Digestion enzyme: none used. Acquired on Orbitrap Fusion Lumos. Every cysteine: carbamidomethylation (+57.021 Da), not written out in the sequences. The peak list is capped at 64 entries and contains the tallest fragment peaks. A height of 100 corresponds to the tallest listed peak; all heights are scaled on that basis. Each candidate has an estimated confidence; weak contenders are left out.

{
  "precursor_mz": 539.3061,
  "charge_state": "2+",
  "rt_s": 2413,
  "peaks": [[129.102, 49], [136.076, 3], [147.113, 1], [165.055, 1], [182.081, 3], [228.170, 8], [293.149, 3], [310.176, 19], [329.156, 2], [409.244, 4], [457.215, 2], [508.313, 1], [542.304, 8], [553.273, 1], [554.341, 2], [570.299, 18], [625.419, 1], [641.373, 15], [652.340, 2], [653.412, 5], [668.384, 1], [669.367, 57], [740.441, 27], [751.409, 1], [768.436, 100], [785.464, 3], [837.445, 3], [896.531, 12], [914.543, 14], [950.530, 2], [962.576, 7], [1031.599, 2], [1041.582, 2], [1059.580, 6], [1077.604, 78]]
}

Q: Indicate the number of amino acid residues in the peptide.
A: Residue count: 9.

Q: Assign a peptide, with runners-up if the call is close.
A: DGRQIVVKY
Chance of being right: 0.99

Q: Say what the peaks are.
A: 768.436: b7+, 1077.604: p+, 669.367: b6+, 740.441: a7+, 310.176: y2+, 570.299: b5+, 641.373: a6+, 896.531: b8+, 228.170: internal VK, 542.304: a5+, 962.576: y8+, 409.244: y3+, 136.076: Y immonium, 293.149: y2-NH3+, 182.081: y1+, 457.215: b4+, 652.340: b6-NH3+, 329.156: b3+, 751.409: b7-NH3+, 508.313: y4+, 553.273: b5-NH3+

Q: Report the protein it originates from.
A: DnaJ homolog subfamily A member 2 (DNAJA2, O60884, Homo sapiens), residues 290 to 298.